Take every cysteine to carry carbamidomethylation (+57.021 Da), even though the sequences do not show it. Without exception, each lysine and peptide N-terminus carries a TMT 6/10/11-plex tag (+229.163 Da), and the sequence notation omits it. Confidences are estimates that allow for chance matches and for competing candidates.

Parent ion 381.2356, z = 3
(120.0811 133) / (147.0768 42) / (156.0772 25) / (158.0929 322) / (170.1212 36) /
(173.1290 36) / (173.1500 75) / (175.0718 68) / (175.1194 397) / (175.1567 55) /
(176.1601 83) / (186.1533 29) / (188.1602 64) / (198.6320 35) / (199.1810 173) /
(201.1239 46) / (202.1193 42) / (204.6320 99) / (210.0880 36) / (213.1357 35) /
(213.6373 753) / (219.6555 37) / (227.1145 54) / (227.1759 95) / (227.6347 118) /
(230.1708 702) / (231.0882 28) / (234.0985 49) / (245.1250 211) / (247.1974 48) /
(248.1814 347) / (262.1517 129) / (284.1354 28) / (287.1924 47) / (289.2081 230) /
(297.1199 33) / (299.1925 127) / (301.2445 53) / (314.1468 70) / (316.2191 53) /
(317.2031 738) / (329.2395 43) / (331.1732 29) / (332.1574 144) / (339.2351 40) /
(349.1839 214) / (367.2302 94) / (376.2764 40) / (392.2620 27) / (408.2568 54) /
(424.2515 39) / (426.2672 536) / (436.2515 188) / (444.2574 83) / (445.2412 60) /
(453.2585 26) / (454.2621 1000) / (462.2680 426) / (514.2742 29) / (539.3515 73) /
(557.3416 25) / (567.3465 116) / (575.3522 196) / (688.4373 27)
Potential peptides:
* SHLILSSR | 0.99
Elemental formula: C47[13C]4H89N14[15N]O14 | Calculated mass: 1140.6818 Da | Mass error: +2.8 ppm | Explained intensity: 69% | Bonds covered: 7 of 7 | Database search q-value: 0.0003 | Neutral mass: 1140.685 Da
Peak labels: int. SS-CO at 147.0768 | y1-NH3 at 158.0929 | int. LS-CO at 173.1290 | int. SS at 175.0718 | y1 at 175.1194 | int. LI-CO at 199.1810 | int. LS at 201.1239 | int. LI at 227.1759 | b2²⁺ at 227.6347 | intact tag at 230.1708 | y2-NH3 at 245.1250 | y2 at 262.1517 | a1 at 289.2081 | b1 at 317.2031 | y3-H2O at 331.1732 | y3-NH3 at 332.1574 | y3 at 349.1839 | a2 at 426.2672 | b2-H2O at 436.2515 | y4-H2O at 444.2574 | y4-NH3 at 445.2412 | b2 at 454.2621 | y4 at 462.2680 | a3 at 539.3515 | y5-H2O at 557.3416 | b3 at 567.3465 | y5 at 575.3522 | y6 at 688.4373

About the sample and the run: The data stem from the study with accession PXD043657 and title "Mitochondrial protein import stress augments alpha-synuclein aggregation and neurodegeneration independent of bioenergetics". Sample source (organism): Mus musculus. Conditions of this sample: material: spinal cord, Triton X-100 insoluble fraction; extract: 0.5% Triton X-100 insoluble fraction. Proteins were proteolysed with trypsin. What were the spectra measured on? Orbitrap Fusion Lumos.